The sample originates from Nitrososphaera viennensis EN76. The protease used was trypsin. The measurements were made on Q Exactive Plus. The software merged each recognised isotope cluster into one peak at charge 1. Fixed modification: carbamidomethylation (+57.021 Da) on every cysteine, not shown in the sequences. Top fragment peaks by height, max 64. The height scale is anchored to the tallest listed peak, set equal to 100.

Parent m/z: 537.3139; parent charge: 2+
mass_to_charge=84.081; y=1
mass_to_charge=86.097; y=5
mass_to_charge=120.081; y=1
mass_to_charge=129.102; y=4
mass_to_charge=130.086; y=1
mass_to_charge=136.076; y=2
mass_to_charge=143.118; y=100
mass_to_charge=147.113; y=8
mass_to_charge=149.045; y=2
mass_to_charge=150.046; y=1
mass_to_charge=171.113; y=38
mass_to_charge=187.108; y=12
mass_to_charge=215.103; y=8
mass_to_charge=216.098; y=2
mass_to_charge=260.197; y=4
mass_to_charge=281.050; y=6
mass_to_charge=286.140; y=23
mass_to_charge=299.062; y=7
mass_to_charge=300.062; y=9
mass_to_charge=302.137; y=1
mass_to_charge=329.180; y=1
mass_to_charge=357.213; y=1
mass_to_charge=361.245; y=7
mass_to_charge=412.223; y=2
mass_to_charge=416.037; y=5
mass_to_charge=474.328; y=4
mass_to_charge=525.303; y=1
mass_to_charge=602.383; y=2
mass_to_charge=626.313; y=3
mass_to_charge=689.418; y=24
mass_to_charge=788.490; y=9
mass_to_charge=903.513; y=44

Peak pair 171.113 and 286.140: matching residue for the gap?
The distance between the peaks is 115.027, which fits the residue mass of aspartate (D), 115.027.

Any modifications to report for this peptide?
No modifications to list.

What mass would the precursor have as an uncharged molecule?
1072.613 Da, where the mass equals 2 times (m/z − 1.00728).

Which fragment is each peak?
84.081 [K-NH3 immonium], 86.097 [L/I immonium], 129.102 [y1-H2O], 130.086 [y1-NH3], 143.118 [a2], 147.113 [y1], 171.113 [b2], 187.108 [internal VS], 215.103 [internal VD], 216.098 [internal SQ], 260.197 [y2], 286.140 [b3], 302.137 [internal DVS], 329.180 [internal SQI], 361.245 [y3], 474.328 [y4], 602.383 [y5], 689.418 [y6], 788.490 [y7], 903.513 [y8]

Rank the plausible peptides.
AVDVSQITIK - 0.99

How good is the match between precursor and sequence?
Against the calculated m/z of 537.3137, the error is +0.4 ppm.

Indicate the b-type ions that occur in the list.
b2 and b3.